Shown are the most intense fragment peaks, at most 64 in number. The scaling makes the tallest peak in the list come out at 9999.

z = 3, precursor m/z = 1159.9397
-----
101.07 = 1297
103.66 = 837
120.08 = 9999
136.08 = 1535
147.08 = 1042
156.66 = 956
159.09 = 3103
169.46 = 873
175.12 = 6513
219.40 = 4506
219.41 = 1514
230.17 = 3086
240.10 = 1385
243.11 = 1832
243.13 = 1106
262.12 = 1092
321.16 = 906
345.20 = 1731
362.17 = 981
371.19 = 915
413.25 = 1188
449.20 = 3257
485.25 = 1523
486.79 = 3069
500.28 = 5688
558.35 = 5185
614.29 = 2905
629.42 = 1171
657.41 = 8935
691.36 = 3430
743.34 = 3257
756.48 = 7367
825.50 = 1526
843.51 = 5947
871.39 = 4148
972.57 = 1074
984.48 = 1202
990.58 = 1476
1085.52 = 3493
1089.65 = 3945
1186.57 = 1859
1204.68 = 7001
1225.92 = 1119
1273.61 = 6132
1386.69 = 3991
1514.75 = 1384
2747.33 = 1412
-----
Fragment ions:
101.07 imm. Q
120.08 imm. F
136.08 imm. Y
175.12 y1
230.17 tag ion
243.11 internal NQ
243.13 internal LE
262.12 internal FN
321.16 y2-NH3
362.17 internal FVD
371.19 internal LEQ
449.20 internal SFVD
485.25 y3
558.35 b3
614.29 y4
629.42 a4
657.41 b4
743.34 y5
756.48 b5
825.50 b6-H2O
843.51 b6
871.39 y6
972.57 b7-H2O
984.48 y7
990.58 b7
1085.52 y8
1089.65 b8
1186.57 y9
1204.68 b9
1273.61 y10
1386.69 y11
1514.75 y12
Ranked matches:
1. (tmt)-NTLVVSFVDLEQFNQQLSTTIQEEFYR 90%
Mods: a TMT 6/10/11-plex tag on the N-terminus
Backbone bonds with an ion: 18 of 26
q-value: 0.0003
Protein: DNA replication licensing factor MCM6 (MCM6, Q14566)
Location: 59-85
Order not shown by the fragments: N1-L3, L10-Q15, F25-Y26

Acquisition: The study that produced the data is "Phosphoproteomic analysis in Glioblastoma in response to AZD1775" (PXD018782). Sample origin: Homo sapiens. Digestion protease: trypsin. Fragmentation technique: HCD.